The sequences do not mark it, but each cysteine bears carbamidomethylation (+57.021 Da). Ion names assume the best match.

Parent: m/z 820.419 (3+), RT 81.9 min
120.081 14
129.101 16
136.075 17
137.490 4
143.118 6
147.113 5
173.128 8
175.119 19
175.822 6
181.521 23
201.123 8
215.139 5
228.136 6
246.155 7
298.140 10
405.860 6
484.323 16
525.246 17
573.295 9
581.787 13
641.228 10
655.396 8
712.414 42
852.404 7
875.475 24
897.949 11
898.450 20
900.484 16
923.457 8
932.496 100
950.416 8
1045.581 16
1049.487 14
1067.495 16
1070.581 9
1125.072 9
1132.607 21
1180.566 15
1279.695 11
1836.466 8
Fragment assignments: 120.081 -> immonium F, 129.101 -> a2, 136.075 -> immonium Y, 173.128 -> internal-SL-CO, 175.119 -> y1, 201.123 -> internal-SL, 228.136 -> b3, 484.323 -> y4, 525.246 -> b14-H2O²⁺, 581.787 -> b15-H2O²⁺, 655.396 -> y6, 712.414 -> y7, 852.404 -> b11, 875.475 -> y8, 932.496 -> y9, 1045.581 -> y10, 1049.487 -> b14-H2O, 1067.495 -> b14, 1132.607 -> y11, 1180.566 -> b15, 1279.695 -> y12
Proposed sequence: VGATHAGGGGSAGSLFSLGYGGNPLVR
Probability correct: 0.90
Modifications: none | Chemical formula: C107H167N33O34 | Monoisotopic mass: 2458.2353 Da | Intensity explained: 69% | Bonds covered: 12 of 26 | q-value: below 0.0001 | From protein: TLD protein (TGME49_237280, S8G4L8) | Position in protein: 535-561 | Protein's organism: Toxoplasma gondii | Measured neutral mass: 2458.235 Da

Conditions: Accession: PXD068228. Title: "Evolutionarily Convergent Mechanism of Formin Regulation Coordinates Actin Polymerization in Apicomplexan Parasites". The sample originates from Toxoplasma gondii ME49. Sample details: strain: ME49; extract: in-gel tryptic digest. Digestion: trypsin. Instrument of acquisition: Orbitrap Eclipse.